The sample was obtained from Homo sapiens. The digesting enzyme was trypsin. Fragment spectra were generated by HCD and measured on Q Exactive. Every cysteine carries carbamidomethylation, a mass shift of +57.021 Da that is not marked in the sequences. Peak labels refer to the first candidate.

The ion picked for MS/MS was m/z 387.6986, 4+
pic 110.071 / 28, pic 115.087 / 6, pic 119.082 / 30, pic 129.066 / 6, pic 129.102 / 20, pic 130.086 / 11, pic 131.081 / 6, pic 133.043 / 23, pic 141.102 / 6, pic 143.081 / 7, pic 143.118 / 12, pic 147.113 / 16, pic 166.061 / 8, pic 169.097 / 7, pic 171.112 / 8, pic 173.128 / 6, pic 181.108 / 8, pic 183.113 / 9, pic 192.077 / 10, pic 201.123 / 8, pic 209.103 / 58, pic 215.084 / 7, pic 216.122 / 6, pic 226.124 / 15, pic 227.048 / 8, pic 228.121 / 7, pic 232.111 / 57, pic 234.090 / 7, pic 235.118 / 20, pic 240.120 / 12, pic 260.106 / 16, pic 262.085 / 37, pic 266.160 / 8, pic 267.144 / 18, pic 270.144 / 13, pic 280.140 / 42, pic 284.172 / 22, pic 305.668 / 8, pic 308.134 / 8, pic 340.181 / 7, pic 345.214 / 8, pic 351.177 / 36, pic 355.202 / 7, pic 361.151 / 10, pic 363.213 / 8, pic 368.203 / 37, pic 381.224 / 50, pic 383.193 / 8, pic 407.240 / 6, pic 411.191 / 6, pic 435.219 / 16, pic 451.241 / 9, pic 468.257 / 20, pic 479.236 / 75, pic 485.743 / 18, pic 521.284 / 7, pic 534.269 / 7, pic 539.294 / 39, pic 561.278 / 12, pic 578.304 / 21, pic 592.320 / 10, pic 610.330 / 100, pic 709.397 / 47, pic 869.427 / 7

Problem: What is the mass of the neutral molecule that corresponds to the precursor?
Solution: Neutral mass = 4 × (m/z − 1.00728) = 1546.765 Da.

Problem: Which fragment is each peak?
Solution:
- y1+ +K, 147.113
- y2+ +H, 284.172
- y3+ +P, 381.224
- y4+ +S, 468.257
- y5+ +A, 539.294
- y6+ +A, 610.330
- y6++, 305.668
- y7+ +V, 709.397
- y7++, 355.202
- y8+ +C, 869.427
- y8++, 435.219
- y9++ +T, 485.743
- b2+ +AH, 209.103
- b3+ +A, 280.140
- b4+ +A, 351.177
- b5+ +Q, 479.236
- b5++, 240.120
- b6+ +V, 578.304
- b7++ +T, 340.181
- y1-H2O+, 129.102
- y1-NH3+, 130.086
- y2-H2O+, 266.160
- y2-NH3+, 267.144
- y3-H2O+, 363.213
- y5-H2O+, 521.284
- y6-H2O+, 592.320
- b6-NH3+, 561.278
- b8-H2O++, 411.191
- a2+, 181.108
- a5+, 451.241
- p-H2O++++, 383.193
- AA-CO internal, 115.087
- AA internal, 143.081
- VA-CO internal, 143.118
- VA internal, 171.112
- VT-CO internal, 173.128
- VT-H2O internal, 183.113
- VT internal, 201.123
- CV-CO internal, 232.111
- TC-CO internal, 234.090
- PH internal, 235.118
- CV internal, 260.106
- TC internal, 262.085
- VTC internal, 361.151
- immonium H, 110.071
- immonium C(cam), 133.043

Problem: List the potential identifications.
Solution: AHAAQVTCVAASPHK
How sure: 0.99

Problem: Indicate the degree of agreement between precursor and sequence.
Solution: The calculated m/z comes out at 387.6991, for an error of -1.4 ppm.

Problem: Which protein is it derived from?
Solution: Methylosome protein WDR77 (WDR77, Q9BQA1), residues 165 to 179.